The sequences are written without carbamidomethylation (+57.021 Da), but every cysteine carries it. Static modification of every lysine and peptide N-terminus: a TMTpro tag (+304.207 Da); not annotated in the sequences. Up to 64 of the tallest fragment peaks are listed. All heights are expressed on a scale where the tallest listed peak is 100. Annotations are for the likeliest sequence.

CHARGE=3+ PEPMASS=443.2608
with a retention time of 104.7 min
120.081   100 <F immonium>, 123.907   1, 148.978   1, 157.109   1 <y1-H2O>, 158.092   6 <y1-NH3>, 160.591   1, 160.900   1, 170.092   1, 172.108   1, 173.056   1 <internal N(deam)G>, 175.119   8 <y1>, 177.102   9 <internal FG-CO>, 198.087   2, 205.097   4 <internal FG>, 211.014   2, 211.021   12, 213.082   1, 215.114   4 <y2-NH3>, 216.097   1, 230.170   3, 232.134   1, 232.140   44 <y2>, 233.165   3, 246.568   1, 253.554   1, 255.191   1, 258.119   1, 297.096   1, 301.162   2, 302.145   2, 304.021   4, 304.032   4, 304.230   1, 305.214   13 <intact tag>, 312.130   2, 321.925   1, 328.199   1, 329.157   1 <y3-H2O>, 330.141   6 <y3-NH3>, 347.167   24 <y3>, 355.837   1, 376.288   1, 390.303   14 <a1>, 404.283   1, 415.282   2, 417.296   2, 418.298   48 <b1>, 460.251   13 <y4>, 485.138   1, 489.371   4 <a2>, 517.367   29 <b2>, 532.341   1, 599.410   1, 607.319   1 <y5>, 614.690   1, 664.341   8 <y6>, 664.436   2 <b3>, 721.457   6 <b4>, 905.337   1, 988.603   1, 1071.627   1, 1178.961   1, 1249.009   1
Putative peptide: LVFGFLN(deam)GR
Match confidence: 99%
Mods: deamidation on N7
Precursor mass error: -1.1 ppm
Explained intensity: 83%
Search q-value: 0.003
Neutral mass: 1326.761 Da

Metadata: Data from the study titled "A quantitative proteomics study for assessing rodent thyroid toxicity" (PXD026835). The analysed material came from Rattus norvegicus. Peptides were produced with trypsin as the protease. Data were collected with HCD fragmentation on Q Exactive HF.